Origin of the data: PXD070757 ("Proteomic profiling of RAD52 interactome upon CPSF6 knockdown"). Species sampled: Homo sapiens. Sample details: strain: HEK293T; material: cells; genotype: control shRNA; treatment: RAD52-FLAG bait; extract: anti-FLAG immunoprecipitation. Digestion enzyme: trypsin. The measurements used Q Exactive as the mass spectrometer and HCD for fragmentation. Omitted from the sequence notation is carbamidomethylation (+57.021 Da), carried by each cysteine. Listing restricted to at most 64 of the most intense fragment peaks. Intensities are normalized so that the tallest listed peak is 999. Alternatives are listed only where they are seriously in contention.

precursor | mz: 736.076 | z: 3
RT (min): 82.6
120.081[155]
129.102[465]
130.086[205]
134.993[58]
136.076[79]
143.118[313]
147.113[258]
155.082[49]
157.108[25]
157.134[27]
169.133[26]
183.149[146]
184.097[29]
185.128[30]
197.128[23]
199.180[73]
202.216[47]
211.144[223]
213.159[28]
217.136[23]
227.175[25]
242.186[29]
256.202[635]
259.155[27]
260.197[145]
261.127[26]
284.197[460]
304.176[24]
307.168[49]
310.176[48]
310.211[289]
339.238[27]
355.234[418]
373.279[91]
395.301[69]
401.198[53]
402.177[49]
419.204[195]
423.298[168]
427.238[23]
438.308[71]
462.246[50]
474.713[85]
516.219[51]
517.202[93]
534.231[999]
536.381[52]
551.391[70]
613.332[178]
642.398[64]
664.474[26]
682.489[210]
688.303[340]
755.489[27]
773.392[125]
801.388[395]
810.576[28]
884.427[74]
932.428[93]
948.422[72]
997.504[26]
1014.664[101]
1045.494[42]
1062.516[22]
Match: RFDDPGLMLM[Oxidation]GFKPLVLLK (prob. 0.70) or RFDDPGLM[Oxidation]LMGFKPLVLLK (prob. 0.30)
Protein: X-ray repair cross-complementing protein 6 (XRCC6, P12956)
Location: 339-357
Measured neutral mass: 2205.206 Da
Explained peaks (top candidate): 120.08 [Imm-F] | 129.10 [y1-H2O] | 130.09 [y1-NH3] | 147.11 [y1] | 155.08 [internal PG] | 183.15 [internal PL-CO] | 199.18 [internal LL-CO] | 211.14 [internal PL] | 213.16 [internal LV] | 227.18 [internal LL] | 242.19 [y2-H2O] | 260.20 [y2] | 261.13 [internal LM[Oxidation]] | 304.18 [b2] | 310.21 [internal PLV] | 339.24 [internal KPL] | 373.28 [y3] | 401.20 [b7 2+] | 402.18 [b3-NH3] | 419.20 [b3] | 423.30 [internal PLVL] | 438.31 [internal KPLV] | 516.22 [b4-H2O] | 517.20 [b4-NH3] | 534.23 [b4] | 536.38 [internal PLVLL] | 682.49 [y6] | 688.30 [b6] | 773.39 [a7] | 801.39 [b7] | 810.58 [y7] | 932.43 [b8] | 1014.66 [y9]